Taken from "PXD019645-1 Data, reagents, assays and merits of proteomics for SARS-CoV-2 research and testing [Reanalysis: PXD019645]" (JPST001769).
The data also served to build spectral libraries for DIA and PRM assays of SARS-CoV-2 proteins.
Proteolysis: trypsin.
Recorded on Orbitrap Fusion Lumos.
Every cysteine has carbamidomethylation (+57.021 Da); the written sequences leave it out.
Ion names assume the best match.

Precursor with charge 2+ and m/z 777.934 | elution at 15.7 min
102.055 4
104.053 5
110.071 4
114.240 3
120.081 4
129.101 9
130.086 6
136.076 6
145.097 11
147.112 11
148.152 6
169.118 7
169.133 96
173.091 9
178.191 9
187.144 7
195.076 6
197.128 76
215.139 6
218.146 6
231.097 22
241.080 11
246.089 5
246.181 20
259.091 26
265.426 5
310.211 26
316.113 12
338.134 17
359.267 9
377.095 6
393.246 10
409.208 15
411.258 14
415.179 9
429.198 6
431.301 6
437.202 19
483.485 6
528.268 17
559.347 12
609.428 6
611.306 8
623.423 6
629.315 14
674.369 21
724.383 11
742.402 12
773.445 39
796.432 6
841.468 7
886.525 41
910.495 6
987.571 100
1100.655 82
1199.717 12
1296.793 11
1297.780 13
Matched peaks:
m/z 147.112: y1+ +K
m/z 246.181: y2+ +V
m/z 359.267: y3+ +I
m/z 559.347: y5+ +EA
m/z 674.369: y6+ +D
m/z 773.445: y7+ +V
m/z 886.525: y8+ +L
m/z 987.571: y9+ +T
m/z 1100.655: y10+ +L
m/z 1199.717: y11+ +V
m/z 1296.793: y12+ +P
m/z 259.091: b2+ +EE
m/z 129.101: y1-H2O+
m/z 130.086: y1-NH3+
m/z 241.080: b2-H2O+
m/z 338.134: b3-H2O+
m/z 437.202: b4-H2O+
m/z 102.055: a1+
m/z 231.097: a2+
m/z 169.133: int(PV-CO)
m/z 187.144: int(LT-CO)
m/z 197.128: int(PV)
m/z 215.139: int(LT)
m/z 310.211: int(PVL)
m/z 316.113: int(DEA)
m/z 411.258: int(PVLT)
m/z 415.179: int(VDEA)
m/z 429.198: int(DEAI)
Best hit: EEPVLTLVDEAIVK
Confidence in the match: very strong, 99%
PTMs: none
Matched intensity: 75%
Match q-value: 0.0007
Observed mass: 1553.853 Da